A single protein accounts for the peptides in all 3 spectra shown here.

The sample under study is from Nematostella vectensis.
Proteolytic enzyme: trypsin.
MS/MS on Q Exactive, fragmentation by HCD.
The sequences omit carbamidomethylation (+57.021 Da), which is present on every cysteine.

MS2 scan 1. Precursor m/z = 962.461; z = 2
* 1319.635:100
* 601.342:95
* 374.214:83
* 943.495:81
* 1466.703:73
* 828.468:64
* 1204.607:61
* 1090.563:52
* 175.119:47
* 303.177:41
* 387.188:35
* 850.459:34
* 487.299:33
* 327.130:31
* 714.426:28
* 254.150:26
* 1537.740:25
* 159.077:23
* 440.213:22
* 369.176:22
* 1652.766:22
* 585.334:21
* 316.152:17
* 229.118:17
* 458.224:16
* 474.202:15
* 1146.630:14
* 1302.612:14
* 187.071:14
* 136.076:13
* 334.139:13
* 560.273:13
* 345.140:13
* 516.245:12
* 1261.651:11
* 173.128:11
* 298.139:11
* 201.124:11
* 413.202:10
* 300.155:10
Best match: ASIDAFDNFDNINLAQR, confident, 99%
Peak annotations: 159.08 b2, 173.13 internal-SI-28, 175.12 y1, 187.07 internal-DA, 201.12 internal-SI, 229.12 internal-ID, 254.15 b3-18, 298.14 internal-SID-18, 300.16 internal-IDA, 303.18 y2, 316.15 internal-SID, 334.14 internal-DAF, 369.18 b4-18, 374.21 y3, 387.19 b4, 440.21 b5-18, 458.22 b5, 487.30 y4, 601.34 y5, 714.43 y6, 828.47 y7, 943.50 y8, 1090.56 y9, 1204.61 y10, 1302.61 y11-17, 1319.64 y11, 1466.70 y12, 1537.74 y13, 1652.77 y14

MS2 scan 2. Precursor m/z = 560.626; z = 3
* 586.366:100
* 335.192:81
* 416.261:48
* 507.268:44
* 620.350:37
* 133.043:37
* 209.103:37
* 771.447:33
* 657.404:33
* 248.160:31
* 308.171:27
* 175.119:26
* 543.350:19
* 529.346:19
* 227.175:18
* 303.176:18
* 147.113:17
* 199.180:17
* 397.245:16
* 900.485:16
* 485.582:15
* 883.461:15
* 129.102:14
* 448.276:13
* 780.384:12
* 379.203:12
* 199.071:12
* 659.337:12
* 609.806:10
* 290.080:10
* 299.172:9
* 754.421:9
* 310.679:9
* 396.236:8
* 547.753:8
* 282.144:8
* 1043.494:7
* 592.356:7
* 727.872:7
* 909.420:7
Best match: AHVAQLCENAGLLQR, confident, 99%
Peak annotations: 133.04 Imm-C(cam), 175.12 y1, 199.18 internal-LL-28, 209.10 b2, 227.18 internal-LL, 290.08 internal-CE, 299.17 internal-VAQ, 303.18 y2, 308.17 b3, 310.68 b6(2+), 416.26 y3, 507.27 b5, 529.35 y4, 547.75 b10(2+), 586.37 y5, 592.36 a6, 620.35 b6, 657.40 y6, 727.87 y13-17(2+), 754.42 y7-17, 771.45 y7, 780.38 b7, 883.46 y8-17, 900.49 y8, 909.42 b8, 1043.49 y9-17

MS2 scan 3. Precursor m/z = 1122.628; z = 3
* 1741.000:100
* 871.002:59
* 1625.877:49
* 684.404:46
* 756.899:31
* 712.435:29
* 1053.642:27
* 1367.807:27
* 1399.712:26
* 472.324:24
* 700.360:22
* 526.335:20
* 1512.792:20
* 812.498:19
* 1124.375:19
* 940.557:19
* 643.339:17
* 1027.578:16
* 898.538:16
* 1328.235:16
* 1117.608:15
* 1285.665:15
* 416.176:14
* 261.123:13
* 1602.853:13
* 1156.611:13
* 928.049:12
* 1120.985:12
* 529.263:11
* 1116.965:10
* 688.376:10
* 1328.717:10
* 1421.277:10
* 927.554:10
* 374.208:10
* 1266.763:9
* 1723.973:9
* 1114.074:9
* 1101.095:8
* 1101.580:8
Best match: KGQVLSVSVEEENIIPYITNVLQKPDLALR, confident, 99%
Peak annotations: 261.12 internal-PY, 374.21 internal-IPY, 472.32 y4, 526.34 b5, 643.34 b12(2+), 684.40 y6, 700.36 b13(2+), 712.44 b7, 756.90 b14(2+), 812.50 y7, 871.00 y15(2+), 898.54 b9, 927.55 y16(2+), 928.05 y16(2+) isotope, 940.56 y8, 1027.58 b10, 1053.64 y9, 1156.61 b11, 1266.76 y11, 1285.67 b12, 1367.81 y12, 1399.71 b13, 1512.79 b14, 1625.88 b15, 1723.97 y15-17, 1741.00 y15

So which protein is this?
Clathrin heavy chain (NEMVEDRAFT_v1g163153, A7RVC0).